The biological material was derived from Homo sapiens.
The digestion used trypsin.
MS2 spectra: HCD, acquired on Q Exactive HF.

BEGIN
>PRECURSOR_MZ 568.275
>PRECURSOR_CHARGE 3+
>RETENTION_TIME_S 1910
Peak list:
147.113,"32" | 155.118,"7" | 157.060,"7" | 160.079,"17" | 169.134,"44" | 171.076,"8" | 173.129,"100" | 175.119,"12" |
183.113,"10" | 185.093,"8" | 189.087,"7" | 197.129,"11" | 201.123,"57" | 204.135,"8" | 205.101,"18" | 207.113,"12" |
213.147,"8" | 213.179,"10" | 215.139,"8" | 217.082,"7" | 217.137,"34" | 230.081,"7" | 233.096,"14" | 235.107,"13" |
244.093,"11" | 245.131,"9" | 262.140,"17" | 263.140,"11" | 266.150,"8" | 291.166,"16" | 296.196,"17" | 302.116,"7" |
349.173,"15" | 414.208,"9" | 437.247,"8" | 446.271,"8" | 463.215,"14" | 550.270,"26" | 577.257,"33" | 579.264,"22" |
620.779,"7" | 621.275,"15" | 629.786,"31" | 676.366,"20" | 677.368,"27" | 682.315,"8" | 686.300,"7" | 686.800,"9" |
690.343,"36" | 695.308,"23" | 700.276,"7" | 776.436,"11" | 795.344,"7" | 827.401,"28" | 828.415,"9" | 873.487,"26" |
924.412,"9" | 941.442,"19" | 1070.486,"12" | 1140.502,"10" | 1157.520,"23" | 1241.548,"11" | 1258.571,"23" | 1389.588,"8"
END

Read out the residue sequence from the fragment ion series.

The neutral mass of the precursor (m/z 568.275, 3+) is 1701.803 Da.

Starting from water plus a proton (19.018), the y series reads from the C-terminus:
y1 147.113: +128.095 = K
y2 262.140: +115.027 = D
y3 349.173: +87.033 = S
y4 463.215: +114.042 = N
y5 577.257: +114.042 = N
y6 690.343: +113.086 = L/I
y7 827.401: +137.058 = H
y8 941.442: +114.041 = N
y9 1070.486: +129.044 = E
y10 1157.520: +87.034 = S
y11 1258.571: +101.051 = T
How far from the last y ion to MH+? 444.24 = a stretch that the mass alone does not identify

That gives <444.24>TSENHLNNSDK; these steps do not settle the rest. L = Leu or Ile.

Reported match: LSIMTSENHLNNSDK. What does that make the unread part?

444.24 Da is LSIM, whose residues add up to 444.241.
Peptide mass: 1701.799 Da (calculated).

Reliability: confident, 99%
Fragment matches: 147.113: y1, 171.076: internal TS-18, 173.129: a2, 183.113: b2-18, 189.087: internal TS, 201.123: b2, 205.101: internal MT-28, 217.082: internal SE, 217.137: internal IM-28, 233.096: internal MT, 244.093: internal EN, 245.131: internal IM, 262.140: y2, 296.196: b3-18, 349.173: y3, 414.208: y7^2, 463.215: y4, 577.257: y5, 579.264: y10^2, 620.779: y11-18^2, 621.275: y11-17^2, 629.786: y11^2, 686.300: y12-18^2, 686.800: y12-17^2, 690.343: y6, 695.308: y12^2, 827.401: y7, 924.412: y8-17, 941.442: y8, 1070.486: y9, 1140.502: y10-17, 1157.520: y10, 1241.548: y11-17, 1258.571: y11